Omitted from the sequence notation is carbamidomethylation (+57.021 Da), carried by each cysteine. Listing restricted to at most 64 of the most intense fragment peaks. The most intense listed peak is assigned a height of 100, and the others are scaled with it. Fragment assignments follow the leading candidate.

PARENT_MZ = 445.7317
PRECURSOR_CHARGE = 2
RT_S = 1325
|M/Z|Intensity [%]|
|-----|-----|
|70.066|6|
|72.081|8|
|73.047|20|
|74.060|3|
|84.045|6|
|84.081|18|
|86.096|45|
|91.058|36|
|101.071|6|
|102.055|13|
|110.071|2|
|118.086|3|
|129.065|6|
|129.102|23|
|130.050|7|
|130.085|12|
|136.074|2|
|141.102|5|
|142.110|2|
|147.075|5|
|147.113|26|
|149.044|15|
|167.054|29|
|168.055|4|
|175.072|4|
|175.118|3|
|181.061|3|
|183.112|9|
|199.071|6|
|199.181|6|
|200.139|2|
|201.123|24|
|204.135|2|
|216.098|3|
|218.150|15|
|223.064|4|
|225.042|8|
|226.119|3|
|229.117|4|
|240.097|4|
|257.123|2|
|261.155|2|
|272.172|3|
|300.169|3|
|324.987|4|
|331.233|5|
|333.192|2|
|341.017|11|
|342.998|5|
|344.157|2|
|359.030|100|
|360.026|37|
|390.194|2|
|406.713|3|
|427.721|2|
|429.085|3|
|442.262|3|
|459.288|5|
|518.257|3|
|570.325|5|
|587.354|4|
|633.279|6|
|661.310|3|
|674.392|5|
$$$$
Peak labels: y1+ +K at 147.113, y2+ +A at 218.150, y3+ +I at 331.233, y4+ +Q at 459.288, y5+ +Q at 587.354, y6+ +S at 674.392, b1+ +[+42.0106]-S at 130.050, y1-H2O+ at 129.102, y1-NH3+ at 130.085, y2-H2O+ at 200.139, y2-NH3+ at 201.123, y4-NH3+ at 442.262, y5-NH3+ at 570.325, b2-H2O+ at 199.071, a1+ at 102.055, internal-SQQ at 344.157, immonium Q-NH3 at 84.045, immonium K-NH3 at 84.081, immonium L/I at 86.096, immonium Q at 101.071
Candidates: {"[+42.0106]-SSSQQIAK": "99%"}
Modifications: acetylation on the N-terminus; Share of listed intensity explained: 37%; Backbone bonds with an ion: 7 of 7; From protein: Gamma-glutamyl phosphate reductase (PRO2, P54885); Protein positions: 2-9; Residues the ladder does not order: none

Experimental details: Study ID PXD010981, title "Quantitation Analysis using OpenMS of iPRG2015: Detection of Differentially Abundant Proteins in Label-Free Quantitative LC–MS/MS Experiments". The material is from Saccharomyces cerevisiae. Sample details: strain: S288c (ATCC 204508); material: tryptic digest of whole cells with spiked-in protein digests; spike-in mixture: sample 1. Proteins were digested with trypsin. For these measurements the instrument was Q Exactive and fragmentation was done by HCD.